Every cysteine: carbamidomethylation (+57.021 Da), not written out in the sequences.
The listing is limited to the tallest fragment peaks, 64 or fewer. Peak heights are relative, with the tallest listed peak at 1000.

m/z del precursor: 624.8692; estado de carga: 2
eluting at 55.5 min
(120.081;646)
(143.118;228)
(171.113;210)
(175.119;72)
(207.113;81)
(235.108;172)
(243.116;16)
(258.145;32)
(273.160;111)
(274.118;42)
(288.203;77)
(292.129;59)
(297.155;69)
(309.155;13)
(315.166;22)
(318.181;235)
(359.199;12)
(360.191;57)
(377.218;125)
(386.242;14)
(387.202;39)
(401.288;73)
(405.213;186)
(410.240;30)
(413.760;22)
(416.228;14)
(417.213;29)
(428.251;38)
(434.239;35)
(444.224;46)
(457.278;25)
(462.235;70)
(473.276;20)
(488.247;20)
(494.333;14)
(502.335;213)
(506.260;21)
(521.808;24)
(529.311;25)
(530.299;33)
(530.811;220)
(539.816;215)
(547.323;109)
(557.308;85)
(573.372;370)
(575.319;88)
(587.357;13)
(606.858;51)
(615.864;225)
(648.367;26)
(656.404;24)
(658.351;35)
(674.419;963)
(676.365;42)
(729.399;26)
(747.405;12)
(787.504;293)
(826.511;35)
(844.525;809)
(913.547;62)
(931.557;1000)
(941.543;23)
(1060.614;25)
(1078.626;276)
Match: GLFSGLTATLLR
Certainty: almost certain
Could also be: -
Modifications: none | Monoisotopic mass: 1247.7238 Da | Precursor error: +0.1 ppm | Backbone bonds with an ion: 10 of 11 | Measured neutral mass: 1247.724 Da | Order not fixed by the main ion series: G1-L2
Ion assignments:
(120.081;646) immonium F
(143.118;228) a2
(171.113;210) b2
(175.119;72) y1
(207.113;81) FS-CO internal
(235.108;172) FS internal
(243.116;16) ?
(258.145;32) SGL internal
(273.160;111) ?
(274.118;42) FSG-H2O internal
(288.203;77) y2
(292.129;59) FSG internal
(297.155;69) ?
(309.155;13) ?
(315.166;22) ?
(318.181;235) b3
(359.199;12) ?
(360.191;57) ?
(377.218;125) a4
(386.242;14) ?
(387.202;39) b4-H2O
(401.288;73) y3
(405.213;186) b4
(410.240;30) ?
(413.760;22) y8-H2O^2
(416.228;14) ?
(417.213;29) ?
(428.251;38) ?
(434.239;35) a5
(444.224;46) b5-H2O
(457.278;25) y9-H2O^2
(462.235;70) b5
(473.276;20) ?
(488.247;20) ?
(494.333;14) ?
(502.335;213) y4
(506.260;21) ?
(521.808;24) ?
(529.311;25) ?
(530.299;33) ?
(530.811;220) y10-H2O^2
(539.816;215) y10^2
(547.323;109) a6
(557.308;85) b6-H2O
(573.372;370) y5
(575.319;88) b6
(587.357;13) y11-H2O^2
(606.858;51) ?
(615.864;225) parent-H2O^2
(648.367;26) a7
(656.404;24) y6-H2O
(658.351;35) b7-H2O
(674.419;963) y6
(676.365;42) b7
(729.399;26) b8-H2O
(747.405;12) b8
(787.504;293) y7
(826.511;35) y8-H2O
(844.525;809) y8
(913.547;62) y9-H2O
(931.557;1000) y9
(941.543;23) ?
(1060.614;25) y10-H2O
(1078.626;276) y10

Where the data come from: Sample conditions: run type: standard. Fragmentation = HCD. No biological sample was used; the peptides were synthesised.